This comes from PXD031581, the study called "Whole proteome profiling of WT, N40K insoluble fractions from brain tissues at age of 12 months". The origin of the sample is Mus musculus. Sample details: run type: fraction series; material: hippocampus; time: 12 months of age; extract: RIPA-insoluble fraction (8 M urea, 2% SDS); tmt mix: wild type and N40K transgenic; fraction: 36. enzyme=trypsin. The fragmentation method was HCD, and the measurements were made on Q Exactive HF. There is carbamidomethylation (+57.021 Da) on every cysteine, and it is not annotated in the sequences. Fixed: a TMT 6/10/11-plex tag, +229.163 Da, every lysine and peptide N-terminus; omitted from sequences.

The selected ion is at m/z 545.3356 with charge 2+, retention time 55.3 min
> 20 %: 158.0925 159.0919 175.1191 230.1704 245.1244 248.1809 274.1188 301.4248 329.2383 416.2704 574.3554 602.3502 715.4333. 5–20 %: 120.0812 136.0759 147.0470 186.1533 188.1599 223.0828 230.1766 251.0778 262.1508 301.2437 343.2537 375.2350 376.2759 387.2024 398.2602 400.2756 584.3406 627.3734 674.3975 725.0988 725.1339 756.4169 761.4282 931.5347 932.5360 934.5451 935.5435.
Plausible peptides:
#1 VSWIISR: very high
Elemental formula: C48[13C]4H85N12[15N]O12 | Intensity explained: 62% | Bonds covered: 6 of 6 | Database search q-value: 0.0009 | Order not shown by the fragments: none
Marked peaks:
mz,ion
158.0925,y1-NH3
159.0919,imm. W
175.1191,y1
230.1704,intact tag
245.1244,y2-NH3
262.1508,y2
274.1188,int SW
301.2437,a1
329.2383,b1
375.2350,y3
387.2024,int SWI
398.2602,b2-H2O
416.2704,b2
574.3554,a3
584.3406,b3-H2O
602.3502,b3
674.3975,y5
715.4333,b4
761.4282,y6